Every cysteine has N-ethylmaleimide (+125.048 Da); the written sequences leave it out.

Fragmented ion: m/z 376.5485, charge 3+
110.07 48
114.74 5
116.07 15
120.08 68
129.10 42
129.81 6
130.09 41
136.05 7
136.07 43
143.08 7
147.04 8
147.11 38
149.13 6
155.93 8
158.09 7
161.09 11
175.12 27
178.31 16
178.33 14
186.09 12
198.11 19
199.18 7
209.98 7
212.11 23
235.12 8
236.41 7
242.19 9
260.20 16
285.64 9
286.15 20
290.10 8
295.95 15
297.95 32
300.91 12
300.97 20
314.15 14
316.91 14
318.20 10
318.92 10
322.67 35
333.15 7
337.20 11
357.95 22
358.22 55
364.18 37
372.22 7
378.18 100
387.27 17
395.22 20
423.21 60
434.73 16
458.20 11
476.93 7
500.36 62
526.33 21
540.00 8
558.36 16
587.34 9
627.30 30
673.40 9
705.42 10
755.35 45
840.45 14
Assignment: REHFGQLLK (almost certain, 99%)
Mods: none | Mass error: -0.9 ppm | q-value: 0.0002 | Stretches of unproven order: R1-E2
Labelled peaks:
- 147.11: y1
- 260.20: y2
- 558.36: y5
- 705.42: y6
- 286.15: b2
- 423.21: b3
- 212.11: b3^2
- 285.64: b4^2
- 627.30: b5
- 314.15: b5^2
- 755.35: b6
- 378.18: b6^2
- 434.73: b7^2
- 129.10: y1-H2O
- 130.09: y1-NH3
- 242.19: y2-H2O
- 395.22: a3
- 158.09: internal GQ-CO
- 186.09: internal GQ
- 333.15: internal FGQ
- 110.07: immonium H
- 120.08: immonium F

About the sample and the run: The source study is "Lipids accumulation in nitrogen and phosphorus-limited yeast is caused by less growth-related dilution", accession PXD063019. Species listed for the study: Yarrowia lipolytica and Rhodotorula toruloides. Recorded for this sample: strain: IFO0880; material: cells; method: label-free data-dependent acquisition, Orbitrap Fusion Lumos. Digestion was done with trypsin. Which fragmentation method? HCD.